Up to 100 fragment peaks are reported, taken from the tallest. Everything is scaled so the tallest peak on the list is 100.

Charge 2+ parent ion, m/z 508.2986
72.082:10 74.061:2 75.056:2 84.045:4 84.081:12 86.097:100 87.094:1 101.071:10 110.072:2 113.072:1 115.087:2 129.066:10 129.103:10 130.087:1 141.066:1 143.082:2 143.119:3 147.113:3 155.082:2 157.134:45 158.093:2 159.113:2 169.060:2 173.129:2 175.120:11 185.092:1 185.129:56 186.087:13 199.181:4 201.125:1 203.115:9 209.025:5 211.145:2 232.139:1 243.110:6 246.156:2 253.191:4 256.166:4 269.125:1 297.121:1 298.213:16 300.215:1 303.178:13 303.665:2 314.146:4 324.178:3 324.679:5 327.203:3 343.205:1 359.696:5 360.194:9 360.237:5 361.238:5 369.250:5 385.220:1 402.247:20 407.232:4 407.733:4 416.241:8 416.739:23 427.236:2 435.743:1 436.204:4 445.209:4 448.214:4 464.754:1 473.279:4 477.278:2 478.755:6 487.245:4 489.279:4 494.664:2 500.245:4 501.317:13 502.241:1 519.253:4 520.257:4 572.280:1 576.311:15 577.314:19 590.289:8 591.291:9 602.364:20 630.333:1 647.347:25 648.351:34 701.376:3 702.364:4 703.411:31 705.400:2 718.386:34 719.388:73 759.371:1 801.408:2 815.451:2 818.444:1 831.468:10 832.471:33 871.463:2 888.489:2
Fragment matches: [(84.05, "immonium E-H2O"), (84.08, "immonium K-NH3"), (86.10, "immonium L/I"), (129.10, "y1-H2O"), (130.09, "y1-NH3"), (147.11, "y1"), (157.13, "a2"), (185.13, "b2"), (256.17, "int(IAA)"), (298.21, "b3"), (324.18, "y6^2"), (343.21, "y3-NH3"), (359.70, "y7^2"), (360.24, "y3"), (369.25, "b4"), (407.23, "y8-H2O^2"), (416.24, "y8^2"), (489.28, "y4"), (576.31, "y5"), (647.35, "y6"), (718.39, "y7"), (831.47, "y8")]
Rank 1: ALIAASEGRK (0.99)
Mods: none | Molecular formula: C43H78N14O14 | Mass error: +0.4 ppm | Matched intensity: 42% | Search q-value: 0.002

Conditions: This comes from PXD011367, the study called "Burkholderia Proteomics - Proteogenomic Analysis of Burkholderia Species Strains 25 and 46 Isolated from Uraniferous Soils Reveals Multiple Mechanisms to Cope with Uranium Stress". The sample material stems from Burkholderia sp. H5.7(2011). Sample details: strain: SRS-46; genome: SAMN08567954; material: cells; treatment: untreated (no uranium); dose: 0 µM uranium; time: 1 day; medium: 4 M medium with 0.04% yeast extract. Digestion protease: trypsin. Run on Q Exactive.